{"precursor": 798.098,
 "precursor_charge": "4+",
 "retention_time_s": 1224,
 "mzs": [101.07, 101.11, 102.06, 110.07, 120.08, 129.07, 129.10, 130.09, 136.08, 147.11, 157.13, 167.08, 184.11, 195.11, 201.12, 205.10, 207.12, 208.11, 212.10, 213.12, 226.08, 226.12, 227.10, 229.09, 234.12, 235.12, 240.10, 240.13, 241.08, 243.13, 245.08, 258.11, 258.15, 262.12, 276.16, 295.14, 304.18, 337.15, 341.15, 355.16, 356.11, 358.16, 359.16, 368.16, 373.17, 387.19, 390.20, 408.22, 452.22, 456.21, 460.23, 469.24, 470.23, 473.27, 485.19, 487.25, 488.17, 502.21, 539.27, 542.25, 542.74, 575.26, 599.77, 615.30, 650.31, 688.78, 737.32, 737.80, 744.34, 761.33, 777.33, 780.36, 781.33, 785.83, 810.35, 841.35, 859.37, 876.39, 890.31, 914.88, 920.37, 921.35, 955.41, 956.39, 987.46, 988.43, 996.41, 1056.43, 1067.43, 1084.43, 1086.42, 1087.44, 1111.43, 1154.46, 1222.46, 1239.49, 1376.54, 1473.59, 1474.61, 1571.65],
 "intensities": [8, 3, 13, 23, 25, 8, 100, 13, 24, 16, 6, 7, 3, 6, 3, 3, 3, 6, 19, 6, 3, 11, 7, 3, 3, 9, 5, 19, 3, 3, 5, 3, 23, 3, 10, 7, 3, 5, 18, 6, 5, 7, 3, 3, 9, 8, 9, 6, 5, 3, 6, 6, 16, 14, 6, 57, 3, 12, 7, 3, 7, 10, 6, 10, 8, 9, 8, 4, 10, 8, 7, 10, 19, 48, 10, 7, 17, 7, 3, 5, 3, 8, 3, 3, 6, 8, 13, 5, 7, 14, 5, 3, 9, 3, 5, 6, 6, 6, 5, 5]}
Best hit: KEEDLEDKNNFGAEPPHQN[Deamidated]GEC[Carbamidomethyl]YPNEK 0.98
Mods: deamidation on N19 and carbamidomethylation on C22; Formula: C134H197N37O52S; Share of listed intensity explained: 74%; Bonds covered: 19 of 26; From protein: Heat shock protein 105 kDa (HSPH1, Q92598); Location: 824-850; Organism: Homo sapiens; Residues whose order the peaks leave open: K1-E2, N9-E14, G20-E21
Marked peaks:
129.10 → y1-H2O
487.25 → y4
785.83 → y13++
120.08 → immonium F
136.08 → immonium Y
258.15 → b2
110.07 → immonium H
212.10 → internal PN
240.13 → b2-H2O
341.15 → internal PNE
859.37 → b7
147.11 → y1
470.23 → y4-NH3
102.06 → immonium E
130.09 → y1-NH3
996.41 → y8
502.21 → b4
276.16 → y2
615.30 → b5
744.34 → b6
810.35 → y6
1111.43 → y9
390.20 → y3
688.78 → y11++
235.12 → y4-H2O++
373.17 → y3-NH3
387.19 → b3
129.07 → internal GA
101.07 → immonium Q
650.31 → y5
737.32 → y12++
542.74 → b9-NH3++
358.16 → internal EDL
841.35 → b7-H2O
227.10 → internal EP
777.33 → y13-NH3++
469.24 → y4-H2O
987.46 → b8
355.16 → internal GAEP
460.23 → internal PPHQ
599.77 → b10-NH3++
1376.54 → y11
195.11 → internal PP
1473.59 → y12
1239.49 → y10
485.19 → b4-NH3
245.08 → internal ED
240.10 → internal GAE-H2O
1222.46 → y10-NH3
101.11 → a1
205.10 → internal FG
229.09 → internal NN
234.12 → internal NF-CO
262.12 → internal NF
542.25 → b9-H2O++
258.11 → internal GAE
184.11 → internal PN-CO
243.13 → internal LE

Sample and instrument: Sample origin: Homo sapiens. Conditions of this sample: strain: SW480; material: cells; extract: cytoplasmic fraction; treatment: KP772; method: shotgun LC-MS/MS, Q Exactive. Cleaved with trypsin. Ions fragmented via HCD.